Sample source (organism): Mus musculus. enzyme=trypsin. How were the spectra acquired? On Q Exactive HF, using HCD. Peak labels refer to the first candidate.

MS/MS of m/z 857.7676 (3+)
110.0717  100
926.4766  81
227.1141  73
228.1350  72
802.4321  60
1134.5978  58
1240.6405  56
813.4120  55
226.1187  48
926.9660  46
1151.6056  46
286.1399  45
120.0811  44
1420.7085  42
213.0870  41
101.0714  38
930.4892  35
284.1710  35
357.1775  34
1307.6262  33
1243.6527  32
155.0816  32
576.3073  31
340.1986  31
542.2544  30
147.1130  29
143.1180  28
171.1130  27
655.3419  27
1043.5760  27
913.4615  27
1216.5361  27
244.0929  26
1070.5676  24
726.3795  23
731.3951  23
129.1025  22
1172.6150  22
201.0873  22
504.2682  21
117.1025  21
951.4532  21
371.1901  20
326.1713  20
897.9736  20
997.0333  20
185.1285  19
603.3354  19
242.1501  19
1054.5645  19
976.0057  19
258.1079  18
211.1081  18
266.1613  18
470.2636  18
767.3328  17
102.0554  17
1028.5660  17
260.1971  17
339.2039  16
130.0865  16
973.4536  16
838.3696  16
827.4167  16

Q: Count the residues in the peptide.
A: 27 residues.

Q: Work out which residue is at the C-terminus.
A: A (alanine).

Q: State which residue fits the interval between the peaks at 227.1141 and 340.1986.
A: The gap equals 113.0845 and corresponds to leucine or isoleucine (L/I), which has a residue mass of 113.0841.

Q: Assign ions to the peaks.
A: 227.1141 y2 +HA; 340.1986 y3 +L; 542.2544 y5 +SD; 655.3419 y6 +L; 726.3795 y7 +A; 813.4120 y8 +S; 1151.6056 y12; 576.3073 y12^2+; 171.1130 b2 +VA; 286.1399 b3 +D; 357.1775 b4 +A; 470.2636 b5 +L; 1307.6262 b14; 1420.7085 b15 +L; 143.1180 a2; 155.0816 int(PG); 185.1285 int(AL); 226.1187 int(PGA); 242.1501 int(GAL); 258.1079 int(ADA); 326.1713 int(DLP); 339.2039 int(LPGA); 371.1901 int(ADAL); 110.0717 imm. H

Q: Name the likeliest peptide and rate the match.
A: {"VADALASAAGHLDDLPGALSALSDLHA": "fairly confident"}

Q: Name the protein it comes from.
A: Hemoglobin subunit alpha (Hba, P01942), residues 63 to 89.

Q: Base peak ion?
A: The annotation at m/z 110.0717 is imm. H, which stands for the immonium ion of histidine.

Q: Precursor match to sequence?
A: m/z calculated: 857.7732. Resulting error: -6.5 ppm.

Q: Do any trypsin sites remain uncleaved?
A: No missed sites.